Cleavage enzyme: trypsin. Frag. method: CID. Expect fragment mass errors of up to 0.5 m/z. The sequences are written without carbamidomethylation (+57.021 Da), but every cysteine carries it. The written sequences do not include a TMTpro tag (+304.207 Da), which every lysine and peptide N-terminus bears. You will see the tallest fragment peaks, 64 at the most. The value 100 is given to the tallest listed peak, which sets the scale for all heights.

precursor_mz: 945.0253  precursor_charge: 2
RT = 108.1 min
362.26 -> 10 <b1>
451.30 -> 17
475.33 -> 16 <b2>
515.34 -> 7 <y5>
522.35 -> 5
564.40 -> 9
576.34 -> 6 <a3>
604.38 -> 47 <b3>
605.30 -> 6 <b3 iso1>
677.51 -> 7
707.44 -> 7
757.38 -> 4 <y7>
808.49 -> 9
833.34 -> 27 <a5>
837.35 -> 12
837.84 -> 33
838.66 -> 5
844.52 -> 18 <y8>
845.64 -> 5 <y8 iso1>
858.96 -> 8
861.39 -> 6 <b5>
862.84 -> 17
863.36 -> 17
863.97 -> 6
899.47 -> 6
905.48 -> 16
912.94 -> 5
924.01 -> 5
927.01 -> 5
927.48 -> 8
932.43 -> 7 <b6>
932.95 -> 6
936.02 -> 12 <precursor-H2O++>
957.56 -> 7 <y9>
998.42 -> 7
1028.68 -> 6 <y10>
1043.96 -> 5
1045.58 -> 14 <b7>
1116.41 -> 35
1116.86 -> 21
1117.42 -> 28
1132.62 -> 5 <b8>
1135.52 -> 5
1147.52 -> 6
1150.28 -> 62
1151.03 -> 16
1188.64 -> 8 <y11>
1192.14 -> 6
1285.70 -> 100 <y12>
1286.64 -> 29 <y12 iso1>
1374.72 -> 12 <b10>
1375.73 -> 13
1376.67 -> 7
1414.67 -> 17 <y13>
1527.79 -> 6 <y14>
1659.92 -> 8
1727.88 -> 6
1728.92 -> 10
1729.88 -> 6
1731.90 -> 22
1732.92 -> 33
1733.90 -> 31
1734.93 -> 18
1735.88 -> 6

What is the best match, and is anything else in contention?
GLEPCAISIEVLGAR
Posterior probability: 99%

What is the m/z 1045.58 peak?
Assignment for m/z 1045.58: b7, i.e. the first 7 residues (GLEPCAI), charge 1+.